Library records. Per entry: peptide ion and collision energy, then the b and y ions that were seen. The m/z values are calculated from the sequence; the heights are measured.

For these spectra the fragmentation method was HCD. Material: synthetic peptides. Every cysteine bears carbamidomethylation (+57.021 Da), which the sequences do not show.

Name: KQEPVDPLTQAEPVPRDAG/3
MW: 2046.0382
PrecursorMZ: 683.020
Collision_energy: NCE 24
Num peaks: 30
356.193 240 y(7)²⁺
386.203 80 b(3)
397.706 70 b(7)²⁺
420.714 20 y(8)²⁺
454.248 30 b(8)²⁺
504.772 90 b(9)²⁺
515.257 270 y(5)
520.262 40 y(10)²⁺
568.801 90 b(10)²⁺
570.786 40 y(11)²⁺
582.325 60 b(5)
604.320 390 b(11)²⁺
614.326 20 y(6)
668.841 380 b(12)²⁺
675.854 40 y(13)²⁺
697.352 160 b(6)
711.378 999 y(7)
717.367 30 b(13)²⁺
766.901 40 b(14)²⁺
794.404 20 b(7)
831.428 10 y(16)²⁺
840.421 160 y(8)
907.488 120 b(8)
911.458 120 y(9)
1008.536 60 b(9)
1039.517 30 y(10)
1136.595 30 b(10)
1140.564 20 y(11)
1207.632 20 b(11)
1336.674 30 b(12)

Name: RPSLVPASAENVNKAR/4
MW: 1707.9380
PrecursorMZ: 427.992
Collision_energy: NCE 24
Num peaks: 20
246.156 10 y(2)
277.176 30 b(5)²⁺
325.703 20 b(6)²⁺
341.193 20 b(3)
351.206 10 y(6)²⁺
374.251 10 y(3)
386.207 979 y(11)³⁺
415.728 20 y(7)²⁺
451.246 40 y(8)²⁺
454.277 639 b(4)
488.294 40 y(4)
494.762 250 y(9)²⁺
530.281 220 y(10)²⁺
553.346 430 b(5)
578.807 999 y(11)²⁺
587.362 10 y(5)
701.405 20 y(6)
830.448 20 y(7)
901.485 10 y(8)
988.517 30 y(9)

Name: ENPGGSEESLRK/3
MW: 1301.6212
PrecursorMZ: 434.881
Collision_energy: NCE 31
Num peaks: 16
147.113 40 y(1)
244.093 70 b(2)
252.169 60 y(4)²⁺
303.214 30 y(2)
316.690 20 y(5)²⁺
416.298 50 y(3)
424.727 60 y(7)²⁺
453.238 100 y(8)²⁺
481.749 380 y(9)²⁺
503.330 150 y(4)
530.275 999 y(10)²⁺
632.373 110 y(5)
761.415 50 y(6)
848.447 30 y(7)
905.469 80 y(8)
962.490 210 y(9)

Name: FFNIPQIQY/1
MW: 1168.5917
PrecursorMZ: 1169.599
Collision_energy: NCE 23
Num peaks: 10
409.187 50 b(3)
423.224 20 y(3)
522.271 60 b(4)
619.324 10 b(5)
648.335 999 y(5)
747.382 60 b(6)
761.419 50 y(6)
860.466 250 b(7)
875.462 30 y(7)
988.525 140 b(8)

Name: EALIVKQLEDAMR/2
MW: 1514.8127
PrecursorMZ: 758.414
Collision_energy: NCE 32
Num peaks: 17
175.119 579 y(1)
201.087 526 b(2)
314.171 841 b(3)
377.197 263 y(3)
427.255 263 b(4)
492.223 158 y(4)
495.755 158 y(8)²⁺
545.290 210 y(9)²⁺
601.832 210 y(10)²⁺
621.266 263 y(5)
658.374 105 y(11)²⁺
693.892 158 y(12)²⁺
734.350 368 y(6)
862.409 579 y(7)
990.504 999 y(8)
1089.572 894 y(9)
1202.656 158 y(10)

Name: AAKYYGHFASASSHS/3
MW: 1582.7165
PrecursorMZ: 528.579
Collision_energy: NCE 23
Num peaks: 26
143.081 129 b(2)
243.109 129 y(2)
271.176 97 b(3)
330.141 64 y(3)
396.195 935 b(7)²⁺
397.177 129 y(8)²⁺
417.173 97 y(4)
434.240 97 b(4)
465.707 97 y(9)²⁺
469.730 838 b(8)²⁺
488.210 161 y(5)
494.218 290 y(10)²⁺
505.248 902 b(9)²⁺
548.764 129 b(10)²⁺
575.242 580 y(6)
575.749 387 y(11)²⁺
584.283 97 b(11)²⁺
627.799 64 b(12)²⁺
646.279 612 y(7)
654.325 64 b(6)
657.281 999 y(12)²⁺
671.315 129 b(13)²⁺
721.328 387 y(13)²⁺
756.847 64 y(14)²⁺
791.383 193 b(7)
793.348 290 y(8)